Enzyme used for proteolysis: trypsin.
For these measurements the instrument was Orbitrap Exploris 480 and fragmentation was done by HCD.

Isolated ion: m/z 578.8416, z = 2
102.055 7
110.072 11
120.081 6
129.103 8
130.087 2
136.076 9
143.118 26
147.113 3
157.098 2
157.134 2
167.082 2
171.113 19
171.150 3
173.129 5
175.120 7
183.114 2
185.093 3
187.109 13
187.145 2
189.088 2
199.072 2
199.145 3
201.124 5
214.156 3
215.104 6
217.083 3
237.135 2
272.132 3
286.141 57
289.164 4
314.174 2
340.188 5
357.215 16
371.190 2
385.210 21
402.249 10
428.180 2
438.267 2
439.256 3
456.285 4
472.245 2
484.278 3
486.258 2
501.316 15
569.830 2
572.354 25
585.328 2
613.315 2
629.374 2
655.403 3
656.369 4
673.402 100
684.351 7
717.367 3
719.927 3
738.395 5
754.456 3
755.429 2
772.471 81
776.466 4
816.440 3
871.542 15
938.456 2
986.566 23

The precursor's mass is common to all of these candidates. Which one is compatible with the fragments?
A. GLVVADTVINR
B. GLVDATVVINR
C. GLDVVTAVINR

The answer is C.

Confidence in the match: almost certain
Assigned peaks: y6 at 673.402, y7 at 772.471, b3 at 286.141, a2 at 143.118, y5 at 572.354, y9 at 986.566, b4 at 385.210, b2 at 171.113, a4 at 357.215, y4 at 501.316, y8 at 871.542, internal DV-28 at 187.109, y3 at 402.249, y1 at 175.120, internal DV at 215.104, internal VT at 201.124, internal VT-28 at 173.129, a5 at 456.285, y2 at 289.164, b7 at 656.369, b5 at 484.278, internal VV-28 at 171.150, internal VV at 199.145, y7-18 at 754.456, internal VT-18 at 183.114, b6 at 585.328, precursor-18^2 at 569.830, b8 at 755.429, internal DVV at 314.174